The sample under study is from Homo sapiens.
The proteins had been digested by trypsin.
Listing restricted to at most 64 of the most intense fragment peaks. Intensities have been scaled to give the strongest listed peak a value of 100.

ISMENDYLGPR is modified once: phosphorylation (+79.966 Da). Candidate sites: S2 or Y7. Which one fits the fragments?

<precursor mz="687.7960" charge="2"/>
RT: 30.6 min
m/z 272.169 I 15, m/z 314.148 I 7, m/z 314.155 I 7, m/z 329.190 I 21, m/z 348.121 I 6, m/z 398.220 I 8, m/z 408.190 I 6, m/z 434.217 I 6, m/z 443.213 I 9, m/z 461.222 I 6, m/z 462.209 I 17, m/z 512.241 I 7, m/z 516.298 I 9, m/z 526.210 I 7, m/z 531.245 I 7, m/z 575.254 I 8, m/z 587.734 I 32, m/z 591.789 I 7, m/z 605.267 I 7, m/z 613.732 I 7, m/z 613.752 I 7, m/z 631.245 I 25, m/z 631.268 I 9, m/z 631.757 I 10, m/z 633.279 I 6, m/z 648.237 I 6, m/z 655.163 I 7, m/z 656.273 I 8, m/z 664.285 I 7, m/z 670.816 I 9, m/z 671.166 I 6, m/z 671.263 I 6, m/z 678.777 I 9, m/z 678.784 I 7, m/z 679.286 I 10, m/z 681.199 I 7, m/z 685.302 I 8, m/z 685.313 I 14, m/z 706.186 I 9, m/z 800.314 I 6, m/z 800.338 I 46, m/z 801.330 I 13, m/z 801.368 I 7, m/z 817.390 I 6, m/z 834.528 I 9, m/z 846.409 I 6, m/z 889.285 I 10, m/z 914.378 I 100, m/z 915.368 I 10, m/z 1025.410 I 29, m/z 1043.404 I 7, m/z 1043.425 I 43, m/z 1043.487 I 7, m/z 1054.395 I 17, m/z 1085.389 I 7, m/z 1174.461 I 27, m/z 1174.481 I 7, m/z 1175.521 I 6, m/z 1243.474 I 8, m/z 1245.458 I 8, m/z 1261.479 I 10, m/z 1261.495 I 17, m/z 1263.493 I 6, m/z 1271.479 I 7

Y7 is the site: ISMENDY[Phospho]LGPR. Y7, not S2, is consistent with y6 at 800.338, y7 at 914.378 and y8 at 1043.425.

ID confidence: 0.99
Peak labels: y7 (914.38), y6 (800.34), y8 (1043.43), y9(2+) (587.73), y8-H2O (1025.41), y9 (1174.46), y10(2+) (631.25), y3 (329.19), y10 (1261.50), y2 (272.17), precursor-NH3(2+) (679.29), y5 (685.30), y10-H2O (1243.47), b5 (575.25), b9-H2O (1085.39), b3-H2O (314.16), precursor-H2O(2+) (678.78), int(SME) (348.12)